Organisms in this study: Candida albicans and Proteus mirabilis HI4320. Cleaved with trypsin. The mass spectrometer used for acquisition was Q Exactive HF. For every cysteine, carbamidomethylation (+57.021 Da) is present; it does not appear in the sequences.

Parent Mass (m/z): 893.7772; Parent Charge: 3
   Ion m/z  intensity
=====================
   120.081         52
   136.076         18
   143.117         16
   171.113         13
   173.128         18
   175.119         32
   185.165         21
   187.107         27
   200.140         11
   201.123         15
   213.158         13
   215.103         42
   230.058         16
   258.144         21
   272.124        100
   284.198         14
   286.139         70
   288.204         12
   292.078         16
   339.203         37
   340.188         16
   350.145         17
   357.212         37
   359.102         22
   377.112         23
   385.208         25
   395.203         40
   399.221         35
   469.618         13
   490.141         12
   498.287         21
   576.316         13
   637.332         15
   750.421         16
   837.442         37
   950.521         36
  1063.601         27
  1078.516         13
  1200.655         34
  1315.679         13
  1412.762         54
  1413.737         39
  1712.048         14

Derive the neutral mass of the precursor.
With 1.00728 as the proton mass, (m/z − 1.00728) × 3 = 2678.310 Da.

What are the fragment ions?
136.076  imm Y
143.117  int. GL-CO
171.113  int. GL
173.128  int. LS-CO
175.119  y1
185.165  int. LV-CO
187.107  a2
201.123  int. LS
213.158  int. LV
215.103  b2
272.124  b3
284.198  int. GLL
286.139  int. DGL
292.078  int. MC
350.145  int. PDH
357.212  a4
359.102  int. CSE-H2O
377.112  int. CSE
385.208  b4
395.203  y3
399.221  int. DGLL
498.287  b5
576.316  int. PDHLL
637.332  y5
750.421  y6
837.442  y7
950.521  y8
1063.601  y9
1200.655  y10
1315.679  y11
1412.762  y12

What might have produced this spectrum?
VDGLLVMCSEYPDHLLSLLEGYR
Estimated confidence: very strong

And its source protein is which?
HTH-type transcriptional repressor PurR (purR, B4EWM9, Proteus mirabilis), residues 116 to 138.

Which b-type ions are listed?
b2, b3, b4 and b5.